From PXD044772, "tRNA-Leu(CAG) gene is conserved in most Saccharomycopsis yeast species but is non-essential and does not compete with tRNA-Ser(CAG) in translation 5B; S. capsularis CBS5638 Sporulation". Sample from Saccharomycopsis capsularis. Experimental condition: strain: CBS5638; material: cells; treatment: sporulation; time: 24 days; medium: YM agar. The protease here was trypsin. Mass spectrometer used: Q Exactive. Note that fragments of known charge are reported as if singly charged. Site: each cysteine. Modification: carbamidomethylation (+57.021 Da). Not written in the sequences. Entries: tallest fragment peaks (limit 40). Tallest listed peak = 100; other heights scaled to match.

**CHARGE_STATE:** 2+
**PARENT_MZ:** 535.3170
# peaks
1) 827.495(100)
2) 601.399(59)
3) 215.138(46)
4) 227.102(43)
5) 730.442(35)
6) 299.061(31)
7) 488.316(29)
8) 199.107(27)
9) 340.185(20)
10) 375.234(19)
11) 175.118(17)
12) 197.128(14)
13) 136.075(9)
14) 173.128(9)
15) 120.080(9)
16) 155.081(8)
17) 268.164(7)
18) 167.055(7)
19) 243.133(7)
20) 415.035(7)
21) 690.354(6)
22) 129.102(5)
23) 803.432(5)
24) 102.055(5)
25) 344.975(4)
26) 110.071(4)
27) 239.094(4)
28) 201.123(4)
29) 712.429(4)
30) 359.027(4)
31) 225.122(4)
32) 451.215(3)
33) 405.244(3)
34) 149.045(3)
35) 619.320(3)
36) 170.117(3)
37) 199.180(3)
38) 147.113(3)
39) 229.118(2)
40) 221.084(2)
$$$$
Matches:
- ELPELISLR (99%)
PTMs: none; Error: +1.4 ppm; Share of listed intensity explained: 75%; From protein: Amphiphysin-like protein (DASC09_002720, A0AAV5QE55)
Matched peaks: 175.118 = y1 +R; 375.234 = y3 +SL; 488.316 = y4 +I; 601.399 = y5 +L; 730.442 = y6 +E; 827.495 = y7 +P; 243.133 = b2 +EL; 340.185 = b3 +P; 712.429 = y6-18; 405.244 = y7-18(2+); 225.122 = b2-18; 451.215 = b4-18; 102.055 = a1; 215.138 = a2; 173.128 = int(IS-28); 199.107 = int(PE-28); 201.123 = int(IS); 227.102 = int(PE)